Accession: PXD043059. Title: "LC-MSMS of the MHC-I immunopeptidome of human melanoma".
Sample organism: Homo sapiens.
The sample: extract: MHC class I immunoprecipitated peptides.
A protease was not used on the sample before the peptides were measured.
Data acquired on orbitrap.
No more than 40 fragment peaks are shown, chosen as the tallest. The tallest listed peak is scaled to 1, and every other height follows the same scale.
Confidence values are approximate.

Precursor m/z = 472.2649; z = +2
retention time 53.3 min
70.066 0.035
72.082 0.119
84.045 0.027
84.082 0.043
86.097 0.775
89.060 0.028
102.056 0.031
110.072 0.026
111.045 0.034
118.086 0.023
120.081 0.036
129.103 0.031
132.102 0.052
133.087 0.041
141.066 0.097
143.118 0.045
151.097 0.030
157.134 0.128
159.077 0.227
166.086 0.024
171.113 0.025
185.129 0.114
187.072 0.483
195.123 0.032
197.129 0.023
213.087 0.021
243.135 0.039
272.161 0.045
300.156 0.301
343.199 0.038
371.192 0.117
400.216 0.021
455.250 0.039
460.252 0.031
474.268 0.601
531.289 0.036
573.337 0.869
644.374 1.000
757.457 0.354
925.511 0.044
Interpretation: GELAVGREI - 99%
Modifications: none
Precursor mass error: +1.9 ppm
Intensity explained: 89%
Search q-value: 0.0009
Source protein: Mitogen-activated protein kinase kinase kinase 1 (MAP3K1, Q13233)
Residues: 715-723
Taxon: Homo sapiens
Measured neutral mass: 942.515 Da
Residues the ladder does not order: G1-E2, G6-E8
Peak labels: [(72.082, "imm. V"), (84.045, "imm. E-H2O"), (86.097, "imm. L/I"), (102.056, "imm. E"), (132.102, "y1"), (143.118, "internal AV-CO"), (157.134, "internal LA-CO"), (159.077, "a2"), (171.113, "internal AV"), (185.129, "internal LA"), (187.072, "b2"), (243.135, "y2-H2O"), (272.161, "a3"), (300.156, "b3"), (343.199, "a4"), (371.192, "b4"), (400.216, "y3-NH3"), (474.268, "y4"), (573.337, "y5"), (644.374, "y6"), (757.457, "y7")]